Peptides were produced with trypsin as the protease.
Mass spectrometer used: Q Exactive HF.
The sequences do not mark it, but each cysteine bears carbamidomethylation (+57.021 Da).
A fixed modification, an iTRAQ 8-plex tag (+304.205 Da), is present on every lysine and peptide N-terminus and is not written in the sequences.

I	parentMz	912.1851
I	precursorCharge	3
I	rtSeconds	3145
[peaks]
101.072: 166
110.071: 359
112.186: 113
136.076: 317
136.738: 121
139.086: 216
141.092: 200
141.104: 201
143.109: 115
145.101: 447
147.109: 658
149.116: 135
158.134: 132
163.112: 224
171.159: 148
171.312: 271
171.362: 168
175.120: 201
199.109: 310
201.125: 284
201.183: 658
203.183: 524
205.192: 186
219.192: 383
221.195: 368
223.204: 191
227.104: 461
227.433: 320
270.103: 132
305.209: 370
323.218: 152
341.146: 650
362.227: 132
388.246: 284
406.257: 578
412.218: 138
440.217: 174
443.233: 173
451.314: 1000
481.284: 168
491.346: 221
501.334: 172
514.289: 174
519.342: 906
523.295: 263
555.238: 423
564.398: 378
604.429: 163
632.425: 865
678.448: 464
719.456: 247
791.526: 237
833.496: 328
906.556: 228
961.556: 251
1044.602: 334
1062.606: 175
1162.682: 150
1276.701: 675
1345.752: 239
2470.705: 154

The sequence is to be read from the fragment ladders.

The uncharged mass of the precursor at m/z 912.1851 (3+) is 2733.533 Da.

Beginning at water plus a proton (19.018), read the y ions from the C-terminus:
y1 451.314: +432.296 = K(+304.21)
y2 564.398: +113.084 = L/I
y3 678.448: +114.050 = N
y4 791.526: +113.078 = L/I
y5 906.556: +115.030 = D
y ion 1345.752: +439.196 = residues not identified by this step
Whole peptide (MH+) minus the last y ion: 1388.79 = residues not identified by this step

b series read N-terminus first; origin at a proton (1.007):
b1 406.257: +405.250 = T with the terminal +304.21
b2 519.342: +113.085 = L/I
b3 632.425: +113.083 = L/I
b4 719.456: +87.031 = S
b5 833.496: +114.040 = N
b6 961.556: +128.060 = Q
b7 1062.606: +101.050 = T
b9 1276.701: +214.095 = tentatively D + V, order unknown

Across the two ladders, b 1276.701 to the complement of y 1345.752: 113.10 = L/I

That gives TLLSNQT[gap 214.095]L[gap 439.196]DLNLK; these steps do not settle the rest. L stands for leucine or isoleucine, which have the same mass.

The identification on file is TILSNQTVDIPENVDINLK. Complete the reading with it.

- VD: calculated 214.095, observed 214.095
- PENV: calculated 439.207, observed 439.196
Whole peptide: calculated 2733.537 Da, measured 2733.533.

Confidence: almost certain, 99%
Labelled peaks:
451.314 → y1
519.342 → b2
632.425 → b3
1276.701 → b9
341.146 → int(PEN)
406.257 → b1
678.448 → y3
555.238 → int(PENVD)
564.398 → y2
305.209 → intact tag
1044.602 → b7-H2O
833.496 → b5
961.556 → b6
719.456 → b4
1345.752 → y9
791.526 → y4
906.556 → y5
491.346 → a2
1062.606 → b7
501.334 → b2-H2O
101.072 → imm(Q)
604.429 → a3